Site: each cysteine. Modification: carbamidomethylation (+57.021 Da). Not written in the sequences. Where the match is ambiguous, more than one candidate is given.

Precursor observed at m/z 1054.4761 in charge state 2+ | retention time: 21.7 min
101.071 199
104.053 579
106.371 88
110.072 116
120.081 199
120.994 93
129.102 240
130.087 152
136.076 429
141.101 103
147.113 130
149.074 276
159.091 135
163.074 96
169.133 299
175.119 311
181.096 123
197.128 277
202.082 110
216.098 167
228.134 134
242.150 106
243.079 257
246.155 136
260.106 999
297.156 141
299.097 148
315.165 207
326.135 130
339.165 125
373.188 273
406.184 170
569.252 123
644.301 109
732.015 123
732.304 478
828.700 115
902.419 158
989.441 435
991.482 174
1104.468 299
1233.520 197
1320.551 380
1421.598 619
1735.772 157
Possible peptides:
1) MQLNSLTSEDSAVYYCAR (very high, 99%)
Formula: C88H138N24O32S2
Theoretical neutral mass: 2106.9350 Da
Precursor error: +1.2 ppm
Matched intensity: 67%
Neutral mass: 2106.938 Da
Peptide ends: one end was not made by the enzyme
Fragment ions: imm Q 101.071, imm M 104.053, imm Y 136.076, y1 175.119, internal NS 202.082, internal LN 228.134, internal QL 242.150, b2-NH3 243.079, y2 246.155, b2 260.106, internal LNS-H2O 297.156, internal LNS 315.165, b3 373.188, y3 406.184, y4 569.252, y5 732.304, y7 902.419, y8 989.441, y9 1104.468, y10 1233.520, y11 1320.551, y12 1421.598, y15 1735.772

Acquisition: The peptides result from digestion with trypsin. Spectra from Q Exactive HF, fragmentation method HCD.